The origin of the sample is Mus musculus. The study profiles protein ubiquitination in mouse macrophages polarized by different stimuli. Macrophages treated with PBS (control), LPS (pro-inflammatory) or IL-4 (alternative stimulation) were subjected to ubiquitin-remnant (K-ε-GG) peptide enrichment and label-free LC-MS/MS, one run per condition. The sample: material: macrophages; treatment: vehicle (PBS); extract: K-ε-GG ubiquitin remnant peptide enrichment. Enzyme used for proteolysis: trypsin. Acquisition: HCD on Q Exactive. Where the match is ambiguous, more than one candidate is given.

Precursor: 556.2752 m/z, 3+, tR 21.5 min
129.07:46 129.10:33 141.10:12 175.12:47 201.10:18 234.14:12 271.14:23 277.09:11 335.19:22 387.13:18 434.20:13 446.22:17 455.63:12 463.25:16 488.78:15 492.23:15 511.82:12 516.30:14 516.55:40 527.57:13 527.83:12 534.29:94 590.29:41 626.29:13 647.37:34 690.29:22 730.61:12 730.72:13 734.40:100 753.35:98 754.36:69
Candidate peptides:
1. QQM(+15.99)ETGK(+114.04)SLAQTSK (99%)
Modified residues: oxidation on M3 and a diglycine remnant of ubiquitin on K7
Molecular formula: C66H115N21O27S
Calculated monoisotopic mass: 1665.7992 Da
Precursor error: +2.7 ppm
Explained intensity: 39%
Bond coverage: 7 of 13
Residues the ladder does not order: Q1-G6, S13-K14
What each peak is: 129.10: y1-H2O, 234.14: y2, 335.19: y3, 387.13: b3-NH3, 446.22: y4-NH3, 463.25: y4, 488.78: y8++, 534.29: y5, 647.37: y6, 734.40: y7